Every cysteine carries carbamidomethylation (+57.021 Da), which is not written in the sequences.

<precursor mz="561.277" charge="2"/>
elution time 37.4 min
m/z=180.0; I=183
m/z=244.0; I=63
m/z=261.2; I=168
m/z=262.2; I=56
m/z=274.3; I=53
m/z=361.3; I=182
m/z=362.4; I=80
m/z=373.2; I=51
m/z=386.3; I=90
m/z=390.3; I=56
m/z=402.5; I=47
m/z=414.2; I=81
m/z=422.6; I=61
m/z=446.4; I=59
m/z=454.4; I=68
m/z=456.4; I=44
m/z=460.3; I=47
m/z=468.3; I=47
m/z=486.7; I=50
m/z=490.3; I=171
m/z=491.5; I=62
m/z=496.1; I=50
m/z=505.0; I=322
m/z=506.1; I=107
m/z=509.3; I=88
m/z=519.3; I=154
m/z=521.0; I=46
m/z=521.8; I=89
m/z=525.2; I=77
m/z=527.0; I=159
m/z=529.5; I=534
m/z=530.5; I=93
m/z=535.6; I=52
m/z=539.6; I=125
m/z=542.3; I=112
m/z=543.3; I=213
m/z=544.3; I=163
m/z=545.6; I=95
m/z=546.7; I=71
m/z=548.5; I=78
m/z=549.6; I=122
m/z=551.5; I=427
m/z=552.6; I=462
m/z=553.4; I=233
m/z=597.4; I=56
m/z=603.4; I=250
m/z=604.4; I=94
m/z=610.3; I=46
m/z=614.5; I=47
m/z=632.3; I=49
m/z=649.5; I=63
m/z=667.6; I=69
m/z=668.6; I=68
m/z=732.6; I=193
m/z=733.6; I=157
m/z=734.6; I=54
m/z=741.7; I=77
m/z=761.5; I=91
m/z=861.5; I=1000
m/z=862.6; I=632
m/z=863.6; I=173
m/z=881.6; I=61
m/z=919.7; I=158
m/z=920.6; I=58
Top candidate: LM(ox)EELESVR, 99%
Modified residues: oxidation on M2 | Share of listed intensity explained: 42% | Cleavages seen: 7 of 8 | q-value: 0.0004 | Protein: Golgb1 protein (Golgb1, B2RWW2) | Taxon: Mus musculus | Order not fixed by the main ion series: V8-R9
Annotated peaks: 861.5: y7; 862.6: y7 M+1; 552.6: parent-H2O++; 505.0: y8++; 603.4: y5; 361.3: y3; 490.3: y4; 261.2: b2; 519.3: b4; 604.4: y5 M+1; 761.5: b6; 390.3: b3; 274.3: y2; 632.3: b5; 614.5: b5-H2O

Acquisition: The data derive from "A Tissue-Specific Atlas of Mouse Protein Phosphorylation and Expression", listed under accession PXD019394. The biological source of the sample is Mus musculus. Sample conditions: run type: fraction series; material: brain; extract: whole proteome, in-gel tryptic digest; fraction: 1. Protein digestion was performed with trypsin. Acquired on LTQ Orbitrap with CID. Expect fragment mass errors of up to 0.5 m/z.